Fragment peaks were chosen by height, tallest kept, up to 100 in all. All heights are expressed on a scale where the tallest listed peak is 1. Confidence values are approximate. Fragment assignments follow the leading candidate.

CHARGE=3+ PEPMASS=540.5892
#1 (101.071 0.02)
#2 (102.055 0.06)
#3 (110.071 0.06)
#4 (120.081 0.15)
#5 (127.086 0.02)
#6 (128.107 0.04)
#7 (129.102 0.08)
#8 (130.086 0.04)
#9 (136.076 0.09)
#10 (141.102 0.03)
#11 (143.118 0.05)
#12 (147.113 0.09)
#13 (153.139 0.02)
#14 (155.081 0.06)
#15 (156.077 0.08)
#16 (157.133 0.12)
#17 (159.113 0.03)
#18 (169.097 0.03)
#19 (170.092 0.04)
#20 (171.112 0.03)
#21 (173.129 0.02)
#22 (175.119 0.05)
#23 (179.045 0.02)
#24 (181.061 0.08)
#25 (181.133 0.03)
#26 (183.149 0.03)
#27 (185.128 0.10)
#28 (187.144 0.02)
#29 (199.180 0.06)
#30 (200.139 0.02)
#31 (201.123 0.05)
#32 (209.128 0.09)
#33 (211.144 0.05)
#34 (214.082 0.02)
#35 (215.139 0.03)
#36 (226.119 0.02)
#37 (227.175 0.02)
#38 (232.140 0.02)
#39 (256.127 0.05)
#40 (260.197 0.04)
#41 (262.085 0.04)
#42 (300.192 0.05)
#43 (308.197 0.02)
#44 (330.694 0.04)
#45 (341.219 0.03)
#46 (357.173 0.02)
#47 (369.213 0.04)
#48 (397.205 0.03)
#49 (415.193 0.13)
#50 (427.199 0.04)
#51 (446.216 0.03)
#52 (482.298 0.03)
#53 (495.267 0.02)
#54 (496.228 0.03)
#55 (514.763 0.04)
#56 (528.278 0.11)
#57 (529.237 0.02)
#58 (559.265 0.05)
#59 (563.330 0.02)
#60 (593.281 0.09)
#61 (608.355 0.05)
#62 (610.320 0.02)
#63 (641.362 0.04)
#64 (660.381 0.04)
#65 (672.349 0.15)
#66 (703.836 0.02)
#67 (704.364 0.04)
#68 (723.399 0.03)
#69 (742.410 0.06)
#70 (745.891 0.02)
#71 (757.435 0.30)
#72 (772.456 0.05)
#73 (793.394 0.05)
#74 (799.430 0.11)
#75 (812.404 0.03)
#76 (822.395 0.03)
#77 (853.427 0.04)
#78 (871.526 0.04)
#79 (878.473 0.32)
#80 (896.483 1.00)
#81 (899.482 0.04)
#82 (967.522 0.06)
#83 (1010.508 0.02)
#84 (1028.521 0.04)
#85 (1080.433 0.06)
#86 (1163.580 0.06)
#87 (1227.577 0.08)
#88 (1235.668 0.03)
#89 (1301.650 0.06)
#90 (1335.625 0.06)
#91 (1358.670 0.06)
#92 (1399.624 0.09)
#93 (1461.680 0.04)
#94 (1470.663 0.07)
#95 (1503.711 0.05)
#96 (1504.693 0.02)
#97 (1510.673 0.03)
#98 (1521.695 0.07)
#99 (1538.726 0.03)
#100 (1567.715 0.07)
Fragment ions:
m/z 101.071: immonium Q
m/z 102.055: immonium E
m/z 110.071: immonium H
m/z 129.102: y(1)-18
m/z 130.086: y(1)-17
m/z 147.113: y(1)
m/z 262.085: b(2)
m/z 495.267: y(4)-64
m/z 514.763: y(8)^2
m/z 559.265: y(4)
m/z 608.355: y(5)-64
m/z 672.349: y(5)
m/z 899.482: y(7)
m/z 1010.508: y(8)-18
m/z 1028.521: y(8)
m/z 1301.650: y(11)
m/z 1358.670: y(12)
Proposed sequence: NM(ox)GSSVENILM(ox)QHK
Confidence in the match: 90%
Mass error: +0.9 ppm; Explained intensity: 14%; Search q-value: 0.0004

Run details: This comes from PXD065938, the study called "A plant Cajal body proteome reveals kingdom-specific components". Source organism: Nicotiana benthamiana. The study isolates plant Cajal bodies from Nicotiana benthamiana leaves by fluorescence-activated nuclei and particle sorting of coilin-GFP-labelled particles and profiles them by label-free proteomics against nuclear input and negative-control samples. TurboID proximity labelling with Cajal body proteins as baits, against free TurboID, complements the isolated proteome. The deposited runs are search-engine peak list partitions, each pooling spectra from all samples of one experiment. Conditions of this sample: material: leaf nuclear fractions and isolated Cajal bodies; extract: fluorescence-activated sorted nuclei and particles, crosslink reversed; method: label-free, Orbitrap Exploris 480, top20 HCD; pooled peak list. Digestion protease: trypsin. Peaks come from MaxQuant's processed lists, in which most multiply charged fragments are given as 1+.